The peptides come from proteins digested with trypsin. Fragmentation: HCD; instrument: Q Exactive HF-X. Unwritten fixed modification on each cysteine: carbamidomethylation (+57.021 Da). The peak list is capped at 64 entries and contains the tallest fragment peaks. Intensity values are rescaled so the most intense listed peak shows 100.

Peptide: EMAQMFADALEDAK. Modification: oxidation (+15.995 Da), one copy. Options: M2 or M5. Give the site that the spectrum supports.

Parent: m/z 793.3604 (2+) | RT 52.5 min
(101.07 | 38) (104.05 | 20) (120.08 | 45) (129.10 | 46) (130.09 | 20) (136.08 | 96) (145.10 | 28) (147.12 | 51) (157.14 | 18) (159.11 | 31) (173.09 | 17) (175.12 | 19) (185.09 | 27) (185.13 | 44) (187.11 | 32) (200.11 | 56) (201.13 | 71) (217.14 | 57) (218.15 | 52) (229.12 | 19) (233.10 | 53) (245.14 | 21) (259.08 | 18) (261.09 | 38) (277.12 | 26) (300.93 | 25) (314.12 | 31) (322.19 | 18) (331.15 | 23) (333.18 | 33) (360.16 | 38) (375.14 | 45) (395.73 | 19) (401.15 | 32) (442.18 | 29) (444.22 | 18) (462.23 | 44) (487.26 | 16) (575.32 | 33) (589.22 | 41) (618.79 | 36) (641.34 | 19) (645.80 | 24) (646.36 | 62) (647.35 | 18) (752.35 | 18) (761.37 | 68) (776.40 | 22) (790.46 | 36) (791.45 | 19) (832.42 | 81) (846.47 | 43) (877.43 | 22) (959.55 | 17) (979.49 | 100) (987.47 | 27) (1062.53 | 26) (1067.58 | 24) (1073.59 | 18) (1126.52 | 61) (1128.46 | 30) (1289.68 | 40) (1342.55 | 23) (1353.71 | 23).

The location is M5: EMAQM[+15.9949]FADALEDAK. M5 fits b2 at 261.09 and y10 at 1126.52; the alternative, M2, fails to.

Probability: 0.99
Explained peaks:
  101.07 imm Q
  104.05 imm M
  120.08 imm F
  129.10 y1-18
  130.09 y1-17
  147.12 y1
  201.13 y2-17
  218.15 y2
  233.10 a2
  261.09 b2
  314.12 b3-18
  331.15 MAQ internal
  333.18 y3
  442.18 b4-18
  444.22 y4-18
  462.23 y4
  575.32 y5
  589.22 b5-18
  618.79 y11-18^2+
  646.36 y6
  761.37 y7
  832.42 y8
  979.49 y9
  1062.53 y10-64
  1126.52 y10